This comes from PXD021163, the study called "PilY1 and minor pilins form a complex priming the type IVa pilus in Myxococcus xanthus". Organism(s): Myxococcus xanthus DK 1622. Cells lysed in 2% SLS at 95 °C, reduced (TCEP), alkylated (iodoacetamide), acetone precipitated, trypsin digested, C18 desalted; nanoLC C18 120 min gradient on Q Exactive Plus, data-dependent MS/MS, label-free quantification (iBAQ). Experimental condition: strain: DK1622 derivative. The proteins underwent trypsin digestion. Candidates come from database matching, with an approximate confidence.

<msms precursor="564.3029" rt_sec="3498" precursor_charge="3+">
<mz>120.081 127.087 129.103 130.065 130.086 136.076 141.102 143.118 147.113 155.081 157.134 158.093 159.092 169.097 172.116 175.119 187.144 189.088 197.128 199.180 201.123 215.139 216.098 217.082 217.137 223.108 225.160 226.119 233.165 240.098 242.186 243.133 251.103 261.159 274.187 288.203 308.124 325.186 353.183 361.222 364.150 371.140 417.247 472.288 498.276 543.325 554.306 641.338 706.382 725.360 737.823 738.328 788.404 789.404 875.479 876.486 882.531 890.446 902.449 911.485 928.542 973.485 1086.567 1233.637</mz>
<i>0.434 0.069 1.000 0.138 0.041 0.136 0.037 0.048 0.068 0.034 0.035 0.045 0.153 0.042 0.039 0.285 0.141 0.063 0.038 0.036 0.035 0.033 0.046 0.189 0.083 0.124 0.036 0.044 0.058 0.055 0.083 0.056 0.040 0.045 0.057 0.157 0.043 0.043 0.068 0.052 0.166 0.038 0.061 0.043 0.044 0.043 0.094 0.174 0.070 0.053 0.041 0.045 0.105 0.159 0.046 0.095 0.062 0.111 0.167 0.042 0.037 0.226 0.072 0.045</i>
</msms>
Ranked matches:
* LKSEFLANFSHEIR	0.99
Theoretical neutral mass: 1689.8839 Da
Intensity explained: 38%
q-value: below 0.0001
From protein: histidine kinase (MXAN_0733, Q1DEC4)
Location: 350-363
Protein's organism: Myxococcus xanthus
Annotation:
* 175.12 = y1
* 288.20 = y2
* 417.25 = y3
* 554.31 = y4
* 641.34 = y5
* 788.40 = y6
* 902.45 = y7
* 973.49 = y8
* 1086.57 = y9
* 1233.64 = y10
* 725.36 = y12^2+
* 789.40 = y13^2+
* 242.19 = b2
* 158.09 = y1-NH3
* 225.16 = b2-NH3
* 364.15 = internal-SEF
* 120.08 = immonium F